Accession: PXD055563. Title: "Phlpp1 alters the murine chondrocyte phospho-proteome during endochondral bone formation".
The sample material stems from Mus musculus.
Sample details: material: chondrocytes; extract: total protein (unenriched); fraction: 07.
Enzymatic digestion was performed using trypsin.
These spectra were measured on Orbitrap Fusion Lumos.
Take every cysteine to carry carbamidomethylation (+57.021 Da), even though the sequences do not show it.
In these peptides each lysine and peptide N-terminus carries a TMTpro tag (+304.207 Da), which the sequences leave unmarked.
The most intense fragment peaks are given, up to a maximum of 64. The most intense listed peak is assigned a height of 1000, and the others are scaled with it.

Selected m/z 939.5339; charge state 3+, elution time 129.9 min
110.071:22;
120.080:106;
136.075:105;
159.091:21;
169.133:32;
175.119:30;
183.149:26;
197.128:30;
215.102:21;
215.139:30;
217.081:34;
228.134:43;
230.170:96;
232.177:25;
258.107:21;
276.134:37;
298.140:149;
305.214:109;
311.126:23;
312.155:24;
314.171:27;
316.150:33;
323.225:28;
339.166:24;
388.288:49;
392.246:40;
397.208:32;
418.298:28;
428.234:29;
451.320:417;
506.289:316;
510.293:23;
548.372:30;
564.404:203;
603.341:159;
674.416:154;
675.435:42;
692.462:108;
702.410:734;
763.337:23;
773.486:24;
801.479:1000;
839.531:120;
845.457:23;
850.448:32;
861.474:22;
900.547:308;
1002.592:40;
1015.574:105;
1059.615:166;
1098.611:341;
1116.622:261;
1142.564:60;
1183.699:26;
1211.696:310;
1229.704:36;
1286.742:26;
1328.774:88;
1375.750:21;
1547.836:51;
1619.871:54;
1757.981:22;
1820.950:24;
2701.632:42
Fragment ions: y1 +K (451.320) | y2 +L (564.404) | y3 +Q (692.462) | y4 +F (839.531) | y5 +Y (1002.592) | y6 +G (1059.615) | y8 +NL (1286.742) | b1 +S (392.246) | b2 +N (506.289) | b3 +P (603.341) | b4 +V (702.410) | b5 +V (801.479) | b6 +V (900.547) | b7 +D (1015.574) | b8 +T (1116.622) | b9 +I (1229.704) | b10 +V (1328.774) | b14 (1757.981) | y3-NH3 (675.435) | b8-H2O (1098.611) | b9-H2O (1211.696) | a4 (674.416) | a5 (773.486) | int PV-CO (169.133) | int PV (197.128) | int VD (215.102) | int TI (215.139) | int DT (217.081) | int NL (228.134) | int FQ (276.134) | int VDT-H2O (298.140) | int VVD (314.171) | int VDT (316.150) | int PVVVD (510.293) | Imm-F (120.080) | Imm-Y (136.075) | cleaved tag (305.214)
Ranking:
#1 SNPVVVDTIVMANLGYFQLK	99%
Molecular formula: C117[13C]14H212N26[15N]4O35S
Theoretical neutral mass: 2815.5803 Da
Precursor mass error: -0.2 ppm
Cleavages seen: 17 of 19
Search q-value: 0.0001
Source protein: UDP-glucose:glycoprotein glucosyltransferase 1 (Uggt2, E9Q4X2)
Protein positions: 1105-1124
Species: Mus musculus
Residues the ladder does not order: M11-A12, N13-L14